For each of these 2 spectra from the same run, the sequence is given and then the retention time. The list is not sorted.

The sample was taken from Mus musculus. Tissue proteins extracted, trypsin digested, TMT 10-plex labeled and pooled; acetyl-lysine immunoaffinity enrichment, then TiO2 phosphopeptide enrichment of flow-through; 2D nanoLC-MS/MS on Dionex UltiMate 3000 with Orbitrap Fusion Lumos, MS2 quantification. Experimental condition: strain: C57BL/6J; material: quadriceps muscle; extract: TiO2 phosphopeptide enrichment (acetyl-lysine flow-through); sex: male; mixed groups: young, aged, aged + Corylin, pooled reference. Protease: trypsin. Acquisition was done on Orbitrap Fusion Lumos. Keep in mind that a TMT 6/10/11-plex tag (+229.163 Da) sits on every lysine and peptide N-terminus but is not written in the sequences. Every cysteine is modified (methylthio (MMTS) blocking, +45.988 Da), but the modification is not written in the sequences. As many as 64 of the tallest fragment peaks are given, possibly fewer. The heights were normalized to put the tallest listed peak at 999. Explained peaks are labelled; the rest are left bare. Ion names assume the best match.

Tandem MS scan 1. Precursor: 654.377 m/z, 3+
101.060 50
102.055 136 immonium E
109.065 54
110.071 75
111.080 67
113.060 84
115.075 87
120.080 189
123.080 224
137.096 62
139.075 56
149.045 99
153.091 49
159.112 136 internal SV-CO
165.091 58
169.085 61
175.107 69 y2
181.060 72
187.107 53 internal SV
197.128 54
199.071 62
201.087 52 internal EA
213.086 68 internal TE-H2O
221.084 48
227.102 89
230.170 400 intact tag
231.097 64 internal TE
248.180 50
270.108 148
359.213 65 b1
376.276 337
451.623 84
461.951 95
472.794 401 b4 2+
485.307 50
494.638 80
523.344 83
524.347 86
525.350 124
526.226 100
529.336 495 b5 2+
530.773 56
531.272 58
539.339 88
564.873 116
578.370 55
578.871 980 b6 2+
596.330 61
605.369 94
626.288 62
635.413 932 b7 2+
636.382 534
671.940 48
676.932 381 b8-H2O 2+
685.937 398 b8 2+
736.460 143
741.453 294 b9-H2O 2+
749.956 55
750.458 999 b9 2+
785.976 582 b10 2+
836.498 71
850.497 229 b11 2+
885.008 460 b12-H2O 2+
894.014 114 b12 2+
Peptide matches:
  EIKDIVLTEAESVG (99%)
Eluted at 75.5 min

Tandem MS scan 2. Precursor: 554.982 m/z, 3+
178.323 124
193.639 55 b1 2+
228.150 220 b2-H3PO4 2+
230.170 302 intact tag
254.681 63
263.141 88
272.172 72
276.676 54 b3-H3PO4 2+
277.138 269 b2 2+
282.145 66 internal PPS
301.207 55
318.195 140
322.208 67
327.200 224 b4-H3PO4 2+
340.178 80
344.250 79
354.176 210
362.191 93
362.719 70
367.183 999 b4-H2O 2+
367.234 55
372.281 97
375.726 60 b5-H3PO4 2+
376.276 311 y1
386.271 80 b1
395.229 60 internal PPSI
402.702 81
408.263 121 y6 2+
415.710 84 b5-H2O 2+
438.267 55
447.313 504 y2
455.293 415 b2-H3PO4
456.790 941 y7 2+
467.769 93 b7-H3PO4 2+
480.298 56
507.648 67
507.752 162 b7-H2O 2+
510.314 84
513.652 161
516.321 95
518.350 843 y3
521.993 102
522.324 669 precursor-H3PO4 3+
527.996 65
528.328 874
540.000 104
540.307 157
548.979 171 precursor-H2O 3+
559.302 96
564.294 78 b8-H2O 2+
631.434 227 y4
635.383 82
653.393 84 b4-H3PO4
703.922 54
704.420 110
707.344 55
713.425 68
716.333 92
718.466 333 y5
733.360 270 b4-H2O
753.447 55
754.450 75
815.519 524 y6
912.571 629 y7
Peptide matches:
  RS(+79.97)PTPPSIAAK (99%)
Eluted at 32.9 min